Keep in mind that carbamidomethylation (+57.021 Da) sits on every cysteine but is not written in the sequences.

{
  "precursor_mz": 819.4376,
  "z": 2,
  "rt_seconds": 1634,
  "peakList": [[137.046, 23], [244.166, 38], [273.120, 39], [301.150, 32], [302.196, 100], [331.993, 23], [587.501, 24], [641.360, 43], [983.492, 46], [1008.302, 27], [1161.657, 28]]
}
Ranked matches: {"VSNALAVGGNNPTAGAPK": "60%"}
Peaks accounted for: 244.166: y2, 273.120: int SNA, 301.150: b3, 641.360: y7, 983.492: y11

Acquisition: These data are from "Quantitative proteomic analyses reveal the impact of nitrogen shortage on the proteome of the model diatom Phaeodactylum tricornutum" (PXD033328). The sample was obtained from Phaeodactylum tricornutum. The sample was digested using trypsin. The spectra come from Q Exactive HF, and fragmentation was by HCD.